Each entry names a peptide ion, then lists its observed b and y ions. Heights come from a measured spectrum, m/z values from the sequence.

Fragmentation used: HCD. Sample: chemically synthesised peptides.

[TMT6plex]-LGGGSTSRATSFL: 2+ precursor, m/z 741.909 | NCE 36
* 343.254 <100> "b1"
* 1140.564 <89> "y12"
* 473.269 <60> "b8++"
* 279.170 <42> "y2"
* 676.362 <38> "b12++"
* 702.398 <35> "b6"
* 400.276 <31> "b2"
* 601.351 <28> "b5"
* 602.828 <26> "b11++"
* 789.430 <20> "b7"
* 514.319 <17> "b4"
* 559.312 <17> "b10++"
* 1083.543 <14> "y11"
* 457.297 <13> "b3"
* 508.788 <9> "b9++"
* 781.420 <9> "y7"
* 1026.521 <8> "y10"
* 694.388 <7> "y6"
* 132.102 <5> "y1"
* 366.202 <5> "y3"
* 882.468 <5> "y8"
* 969.500 <5> "y9"
* 538.287 <3> "y5"
* 467.250 <2> "y4"
* 945.531 <1> "b8"
* 1204.648 <1> "b11"

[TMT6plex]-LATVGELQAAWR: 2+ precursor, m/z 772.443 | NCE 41
* 800.472 <100> "b6"
* 343.254 <90> "b1"
* 175.119 <81> "y1"
* 414.291 <56> "b2"
* 515.339 <54> "b3"
* 614.407 <34> "b4"
* 744.415 <33> "y6"
* 1201.632 <33> "y11"
* 671.429 <32> "b5"
* 913.556 <27> "b7"
* 930.479 <23> "y8"
* 1029.548 <18> "y9"
* 1130.595 <18> "y10"
* 503.272 <17> "y4"
* 361.198 <16> "y2"
* 1041.614 <16> "b8"
* 432.235 <13> "y3"
* 631.331 <11> "y5"
* 1112.651 <9> "b9"
* 873.458 <4> "y7"
* 601.320 <2> "y11++"

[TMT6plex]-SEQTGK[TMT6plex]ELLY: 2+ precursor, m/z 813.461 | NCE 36
* 609.840 <100> "b7++"
* 666.382 <74> "b8++"
* 722.924 <38> "b9++"
* 446.245 <27> "b2"
* 574.303 <20> "b3"
* 545.319 <18> "b6++"
* 317.202 <16> "b1"
* 675.351 <12> "b4"
* 951.571 <10> "y6"
* 1052.619 <7> "y7"
* 1180.677 <5> "y8"
* 1309.720 <5> "y9"
* 894.550 <4> "y5"
* 295.165 <2> "y2"
* 1218.673 <2> "b7"
* 1089.630 <1> "b6"

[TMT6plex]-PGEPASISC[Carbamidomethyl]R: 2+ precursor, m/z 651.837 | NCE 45
* 175.119 <100> "y1"
* 513.287 <59> "b3"
* 790.388 <51> "y7"
* 768.409 <27> "b6"
* 681.377 <23> "b5"
* 384.244 <14> "b2"
* 422.182 <9> "y3"
* 535.266 <8> "y4"
* 622.298 <7> "y5"
* 976.452 <6> "y9"
* 610.340 <5> "b4"
* 335.150 <4> "y2"

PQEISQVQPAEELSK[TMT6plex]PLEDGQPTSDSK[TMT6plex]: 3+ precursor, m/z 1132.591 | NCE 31
* 1243.655 <100> "y19++"
* 355.161 <52> "b3"
* 468.245 <37> "b4"
* 863.467 <37> "y6"
* 463.308 <32> "y2"
* 1048.547 <31> "y8"
* 782.404 <28> "b7"
* 226.119 <25> "b2"
* 1307.684 <24> "y20++"
* 1502.754 <23> "y12"
* 910.463 <19> "b8"
* 683.336 <17> "b6"
* 1357.219 <17> "y21++"
* 1464.764 <12> "y23++"
* 376.276 <11> "y1"
* 974.025 <11> "y14++"
* 1030.567 <9> "y15++"
* 1163.574 <9> "y9"
* 555.277 <8> "b5"
* 1095.089 <8> "y16++"
* 1159.610 <8> "y17++"
* 766.414 <5> "y5"
* 930.509 <5> "y13++"
* 947.510 <5> "b15++"
* 1078.553 <5> "b10"
* 1195.129 <5> "y18++"
* 1292.617 <5> "y10"
* 1421.248 <5> "y22++"
* 751.880 <4> "y12++"
* 991.526 <3> "y7"